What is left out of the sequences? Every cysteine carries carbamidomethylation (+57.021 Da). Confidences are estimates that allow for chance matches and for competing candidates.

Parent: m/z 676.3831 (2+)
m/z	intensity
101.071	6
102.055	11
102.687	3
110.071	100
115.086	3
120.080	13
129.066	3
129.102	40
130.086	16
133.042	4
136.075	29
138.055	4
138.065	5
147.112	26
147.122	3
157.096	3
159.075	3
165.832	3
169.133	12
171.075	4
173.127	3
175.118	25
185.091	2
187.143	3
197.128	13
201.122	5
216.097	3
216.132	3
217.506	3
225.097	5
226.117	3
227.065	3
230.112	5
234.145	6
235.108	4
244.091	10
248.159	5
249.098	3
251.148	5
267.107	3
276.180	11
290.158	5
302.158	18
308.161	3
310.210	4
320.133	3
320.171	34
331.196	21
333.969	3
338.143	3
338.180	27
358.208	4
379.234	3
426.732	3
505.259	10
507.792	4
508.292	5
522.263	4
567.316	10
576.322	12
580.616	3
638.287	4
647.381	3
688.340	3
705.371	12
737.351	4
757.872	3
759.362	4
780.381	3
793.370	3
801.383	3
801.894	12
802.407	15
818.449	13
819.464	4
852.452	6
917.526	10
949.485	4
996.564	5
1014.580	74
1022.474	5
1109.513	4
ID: LSHPVLSIEQTK (very strong)
Modifications: none
Formula: C60H102N16O19
Theoretical neutral mass: 1350.7507 Da
Share of listed intensity explained: 59%
Backbone bonds with an ion: 7 of 11
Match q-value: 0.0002
Observed mass: 1350.752 Da
Peak identities:
101.071 imm. Q
102.055 imm. E
110.071 imm. H
129.102 y1-H2O
130.086 y1-NH3
147.112 y1
169.133 PV-CO internal
173.127 a2
197.128 PV internal
201.122 b2
225.097 SH internal
230.112 QT internal
248.159 y2
310.210 PVL internal
320.171 b3-H2O
338.180 b3
358.208 y3-H2O
505.259 y4
507.792 y9++
508.292 y9++ isotope
567.316 y10-H2O++
576.322 y10++
647.381 b6
705.371 y6
917.526 y8
996.564 y9-H2O
1014.580 y9

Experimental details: Sample species: Mytilus edulis. The sample: material: digestive gland mitochondria; extract: phosphoprotein enrichment; treatment: hypoxia-reoxygenation (10 min anoxia, 15 min reoxygenation). For digestion, trypsin was used. The measurements were made on Q Exactive.